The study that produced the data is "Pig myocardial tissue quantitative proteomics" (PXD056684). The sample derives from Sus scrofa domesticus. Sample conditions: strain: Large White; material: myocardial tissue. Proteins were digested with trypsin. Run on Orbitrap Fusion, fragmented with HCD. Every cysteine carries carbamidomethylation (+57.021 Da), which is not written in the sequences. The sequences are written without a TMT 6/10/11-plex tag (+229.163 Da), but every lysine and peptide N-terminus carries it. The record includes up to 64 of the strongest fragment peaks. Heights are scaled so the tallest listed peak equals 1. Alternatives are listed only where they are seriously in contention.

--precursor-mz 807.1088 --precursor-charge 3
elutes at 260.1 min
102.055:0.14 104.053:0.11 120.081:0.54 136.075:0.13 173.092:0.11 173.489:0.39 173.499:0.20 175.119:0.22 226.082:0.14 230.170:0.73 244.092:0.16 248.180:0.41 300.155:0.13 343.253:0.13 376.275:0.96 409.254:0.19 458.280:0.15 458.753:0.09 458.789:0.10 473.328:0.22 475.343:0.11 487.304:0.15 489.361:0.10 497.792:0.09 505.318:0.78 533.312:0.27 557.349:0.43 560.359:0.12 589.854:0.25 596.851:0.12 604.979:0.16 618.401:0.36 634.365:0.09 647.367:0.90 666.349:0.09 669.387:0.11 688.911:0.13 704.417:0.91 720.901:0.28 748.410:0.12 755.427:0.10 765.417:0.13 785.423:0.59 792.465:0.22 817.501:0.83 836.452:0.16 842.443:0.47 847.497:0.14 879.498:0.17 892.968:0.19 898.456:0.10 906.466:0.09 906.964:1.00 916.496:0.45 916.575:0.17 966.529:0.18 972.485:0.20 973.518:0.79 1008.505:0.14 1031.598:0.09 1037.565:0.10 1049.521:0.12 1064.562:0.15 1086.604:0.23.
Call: DIVFLVDGSSALGPANFQAIR [0.99]
Theoretical neutral mass: 2418.3110 Da
Share of listed intensity explained: 33%
Bond coverage: 12 of 20
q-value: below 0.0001
Order not fixed by the main ion series: D1-I2, G8-A11, P14-A15, F17-I20
Annotation: b4 = 704.417 | b5 = 817.501 | y9 = 973.518 | cleaved tag = 230.170 | imm F = 120.081 | y8 = 916.496 | b3 = 557.349 | y10 = 1086.604 | y1 = 175.119 | b6 = 916.575 | b2 = 458.280 | y6 = 748.410 | b7 = 1031.598 | y8²⁺ = 458.753 | y5 = 634.365